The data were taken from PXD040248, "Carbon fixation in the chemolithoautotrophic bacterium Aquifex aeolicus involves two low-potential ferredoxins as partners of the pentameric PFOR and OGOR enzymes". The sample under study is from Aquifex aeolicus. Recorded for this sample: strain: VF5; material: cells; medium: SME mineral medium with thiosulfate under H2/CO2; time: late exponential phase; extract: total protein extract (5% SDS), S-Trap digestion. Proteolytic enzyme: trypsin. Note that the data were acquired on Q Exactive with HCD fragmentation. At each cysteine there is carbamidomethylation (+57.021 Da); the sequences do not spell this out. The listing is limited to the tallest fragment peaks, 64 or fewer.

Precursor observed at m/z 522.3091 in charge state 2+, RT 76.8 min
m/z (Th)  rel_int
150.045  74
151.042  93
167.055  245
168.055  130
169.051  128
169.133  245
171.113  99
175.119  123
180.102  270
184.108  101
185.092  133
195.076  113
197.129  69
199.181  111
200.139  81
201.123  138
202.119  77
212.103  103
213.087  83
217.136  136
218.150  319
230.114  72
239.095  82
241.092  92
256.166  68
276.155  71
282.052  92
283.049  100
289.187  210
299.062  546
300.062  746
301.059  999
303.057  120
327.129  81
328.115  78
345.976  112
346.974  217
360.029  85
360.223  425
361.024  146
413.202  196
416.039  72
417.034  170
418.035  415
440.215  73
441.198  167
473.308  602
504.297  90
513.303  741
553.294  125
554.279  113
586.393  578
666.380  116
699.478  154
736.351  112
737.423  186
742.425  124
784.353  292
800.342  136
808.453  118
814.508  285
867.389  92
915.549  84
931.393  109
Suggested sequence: QTDLLLAAAK, 99%
PTMs: none; Calculated monoisotopic mass: 1042.6023 Da; Intensity explained: 41%; Bonds covered: 8 of 9; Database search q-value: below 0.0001; Source protein: 2-dehydro-3-deoxyphosphooctonate aldolase (kdsA, O66496); Protein positions: 107-116; Observed mass: 1042.604 Da; Order not fixed by the main ion series: A9-K10
Ion assignments:
mz,ion
513.303,precursor-H2O++
473.308,y5
586.393,y6
360.223,y4
218.150,y2
814.508,y8
289.187,y3
737.423,b7-H2O
441.198,b4-NH3
699.478,y7
201.123,y2-NH3
553.294,b5-H2O
808.453,b8-H2O
666.380,b6-H2O
554.279,b5-NH3
212.103,b2-H2O
915.549,y9
213.087,b2-NH3
200.139,y2-H2O
327.129,b3-H2O
328.115,b3-NH3
202.119,a2
440.215,b4-H2O
230.114,b2
256.166,int LAA